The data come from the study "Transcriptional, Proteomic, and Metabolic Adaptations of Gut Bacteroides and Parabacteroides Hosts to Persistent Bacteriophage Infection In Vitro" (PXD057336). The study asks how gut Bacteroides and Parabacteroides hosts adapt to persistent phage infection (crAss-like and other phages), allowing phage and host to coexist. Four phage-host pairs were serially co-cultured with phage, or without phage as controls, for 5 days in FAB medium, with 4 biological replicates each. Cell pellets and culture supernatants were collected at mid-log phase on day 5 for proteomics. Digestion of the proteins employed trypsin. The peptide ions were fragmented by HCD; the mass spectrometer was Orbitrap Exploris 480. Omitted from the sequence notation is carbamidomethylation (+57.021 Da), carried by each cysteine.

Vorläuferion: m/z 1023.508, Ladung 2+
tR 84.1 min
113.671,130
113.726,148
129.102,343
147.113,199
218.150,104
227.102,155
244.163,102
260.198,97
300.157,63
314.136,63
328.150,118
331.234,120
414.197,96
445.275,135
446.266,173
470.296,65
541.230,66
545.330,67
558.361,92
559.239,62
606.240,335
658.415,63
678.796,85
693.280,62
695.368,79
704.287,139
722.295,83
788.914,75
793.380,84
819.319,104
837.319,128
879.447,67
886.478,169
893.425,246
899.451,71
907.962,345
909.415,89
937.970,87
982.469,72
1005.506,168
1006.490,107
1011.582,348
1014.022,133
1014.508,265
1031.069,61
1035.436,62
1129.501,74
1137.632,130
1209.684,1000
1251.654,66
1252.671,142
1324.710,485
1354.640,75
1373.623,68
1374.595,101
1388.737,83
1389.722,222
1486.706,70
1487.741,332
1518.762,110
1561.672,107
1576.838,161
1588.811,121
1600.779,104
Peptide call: GSSPETYDPTPQQLVDLAK
Certainty: near certain, 99%
Mods: none; Molecular formula: C89H140N22O33; Calculated mass: 2044.9953 Da; Backbone bonds with an ion: 12 of 18; Observed mass: 2045.001 Da; Order taken from the database: G1-S3, P4-E5, P9-T10, P11-Q13
Fragment ions:
113.671,130 [unknown]
113.726,148 [unknown]
129.102,343 [y1-H2O]
147.113,199 [y1]
218.150,104 [y2]
227.102,155 [internal-PE]
244.163,102 [unknown]
260.198,97 [unknown]
300.157,63 [internal-DLA]
314.136,63 [internal-SPE]
328.150,118 [internal-PET]
331.234,120 [y3]
414.197,96 [unknown]
445.275,135 [unknown]
446.266,173 [y4]
470.296,65 [unknown]
541.230,66 [b6-H2O]
545.330,67 [y5]
558.361,92 [unknown]
559.239,62 [b6]
606.240,335 [internal-PETYD]
658.415,63 [y6]
678.796,85 [unknown]
693.280,62 [unknown]
695.368,79 [unknown]
704.287,139 [b7-H2O]
722.295,83 [b7]
788.914,75 [unknown]
793.380,84 [unknown]
819.319,104 [b8-H2O]
837.319,128 [b8]
879.447,67 [unknown]
886.478,169 [unknown]
893.425,246 [unknown]
899.451,71 [y16-NH3++]
907.962,345 [y16++]
909.415,89 [unknown]
937.970,87 [unknown]
982.469,72 [unknown]
1005.506,168 [unknown]
1006.490,107 [unknown]
1011.582,348 [y9]
1014.022,133 [unknown]
1014.508,265 [precursor-H2O++]
1031.069,61 [unknown]
1035.436,62 [b10]
1129.501,74 [unknown]
1137.632,130 [unknown]
1209.684,1000 [y11]
1251.654,66 [unknown]
1252.671,142 [unknown]
1324.710,485 [y12]
1354.640,75 [unknown]
1373.623,68 [unknown]
1374.595,101 [unknown]
1388.737,83 [unknown]
1389.722,222 [unknown]
1486.706,70 [unknown]
1487.741,332 [unknown]
1518.762,110 [unknown]
1561.672,107 [unknown]
1576.838,161 [unknown]
1588.811,121 [y14]
1600.779,104 [unknown]
Probable co-eluting peptide: GINELEHDGYSSAIINAIK (2+, m/z 1022.52): 260.198 -> y2 | 414.197 -> b4 | 445.275 -> y4 | 558.361 -> y5 | 793.380 -> b7 | 1251.654 -> y12